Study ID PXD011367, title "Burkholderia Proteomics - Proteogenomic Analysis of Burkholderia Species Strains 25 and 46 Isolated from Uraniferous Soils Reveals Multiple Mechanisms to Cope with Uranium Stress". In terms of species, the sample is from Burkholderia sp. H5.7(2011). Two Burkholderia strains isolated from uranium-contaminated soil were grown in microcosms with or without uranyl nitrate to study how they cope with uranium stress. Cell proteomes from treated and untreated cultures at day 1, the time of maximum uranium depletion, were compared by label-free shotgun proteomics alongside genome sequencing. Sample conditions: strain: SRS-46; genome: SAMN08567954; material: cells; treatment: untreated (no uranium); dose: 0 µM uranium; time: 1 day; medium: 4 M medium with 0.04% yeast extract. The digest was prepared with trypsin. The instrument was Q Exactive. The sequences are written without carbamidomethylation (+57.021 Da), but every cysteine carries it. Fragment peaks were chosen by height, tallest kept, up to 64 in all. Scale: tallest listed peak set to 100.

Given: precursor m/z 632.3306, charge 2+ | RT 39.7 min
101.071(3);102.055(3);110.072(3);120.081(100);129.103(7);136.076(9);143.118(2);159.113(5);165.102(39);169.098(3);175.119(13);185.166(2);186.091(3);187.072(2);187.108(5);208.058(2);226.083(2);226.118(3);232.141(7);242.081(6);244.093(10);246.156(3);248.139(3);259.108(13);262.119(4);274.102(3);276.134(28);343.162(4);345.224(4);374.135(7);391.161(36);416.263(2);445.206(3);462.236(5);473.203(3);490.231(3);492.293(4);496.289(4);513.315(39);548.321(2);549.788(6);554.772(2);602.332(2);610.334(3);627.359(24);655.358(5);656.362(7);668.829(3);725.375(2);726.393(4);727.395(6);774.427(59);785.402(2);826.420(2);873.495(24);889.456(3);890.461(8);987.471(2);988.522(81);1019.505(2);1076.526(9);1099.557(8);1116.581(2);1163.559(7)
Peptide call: FQDVFNPALGR, confident, 99%
Modifications: none | Elemental formula: C58H86N16O16 | Theoretical neutral mass: 1262.6408 Da | Matched intensity: 74% | Backbone bonds with an ion: 10 of 10 | Protein: methylmalonate-semialdehyde dehydrogenase (CoA acylating) (mmsA, A0AA88Z6B2) | Order taken from the database: none
Matched peaks: 120.08 is immonium F, 988.52 is y9, 774.43 is y7, 513.32 is y5, 391.16 is b3, 276.13 is b2, 627.36 is y6, 873.50 is y8, 175.12 is y1, 259.11 is b2-NH3, 244.09 is internal-QD, 1099.56 is y10-NH3, 232.14 is y2, 374.14 is b3-NH3, 549.79 is y10-H2O++, 462.24 is a4, 496.29 is y5-NH3, 343.16 is internal-QDV, 345.22 is y3, 262.12 is internal-FN, 610.33 is y6-NH3, 490.23 is b4, 473.20 is b4-NH3, 101.07 is immonium Q, 248.14 is a2, 169.10 is internal-PA, 416.26 is y4, 1116.58 is y10